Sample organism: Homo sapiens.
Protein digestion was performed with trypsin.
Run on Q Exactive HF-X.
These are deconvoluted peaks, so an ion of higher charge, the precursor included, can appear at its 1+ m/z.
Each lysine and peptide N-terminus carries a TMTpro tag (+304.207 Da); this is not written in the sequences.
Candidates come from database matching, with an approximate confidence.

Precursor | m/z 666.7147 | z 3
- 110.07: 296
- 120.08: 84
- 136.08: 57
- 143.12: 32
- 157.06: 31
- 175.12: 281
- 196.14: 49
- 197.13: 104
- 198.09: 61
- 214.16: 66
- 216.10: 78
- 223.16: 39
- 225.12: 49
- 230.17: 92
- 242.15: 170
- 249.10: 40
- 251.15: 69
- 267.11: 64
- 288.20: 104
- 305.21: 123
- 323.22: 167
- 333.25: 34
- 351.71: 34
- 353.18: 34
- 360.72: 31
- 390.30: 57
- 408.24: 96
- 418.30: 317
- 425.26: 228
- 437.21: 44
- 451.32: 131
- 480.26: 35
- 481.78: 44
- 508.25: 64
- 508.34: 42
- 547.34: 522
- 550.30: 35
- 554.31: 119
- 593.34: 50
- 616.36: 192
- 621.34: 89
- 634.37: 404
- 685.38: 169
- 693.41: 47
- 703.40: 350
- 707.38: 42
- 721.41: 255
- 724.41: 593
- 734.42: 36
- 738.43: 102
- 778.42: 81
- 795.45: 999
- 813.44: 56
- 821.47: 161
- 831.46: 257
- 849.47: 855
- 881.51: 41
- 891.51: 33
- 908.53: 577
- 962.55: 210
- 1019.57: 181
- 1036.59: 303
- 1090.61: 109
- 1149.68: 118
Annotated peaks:
y1	175.12
y2	288.20
y3	425.26
y4	554.31
y6	724.41
y7	795.45
y8	908.53
y9	1036.59
y10	1149.68
b1	418.30
b2	547.34
b3	634.37
b4	721.41
b5	849.47
b6	962.55
b7	1090.61
y3-NH3	408.24
y6-NH3	707.38
y7-NH3	778.42
y8-NH3	891.51
y9-NH3	1019.57
b3-H2O	616.36
b4-H2O	703.40
b5-H2O	831.46
a1	390.30
a4	693.41
a5	821.47
int. SQ-H2O	198.09
int. QL-CO	214.16
int. SQ	216.10
int. HL-CO	223.16
int. QL	242.15
int. EH-H2O	249.10
int. HL	251.15
int. EH	267.11
int. GLEH	437.21
imm. H	110.07
intact tag	305.21
Putative peptide: LESSQLQIAGLEHLR
Probability correct: 0.99
Alternatives: none
Mods: only the fixed ones
Calculated monoisotopic mass: 1997.1230 Da
Matched intensity: 83%
Taxon: Homo sapiens
Measured neutral mass: 1997.122 Da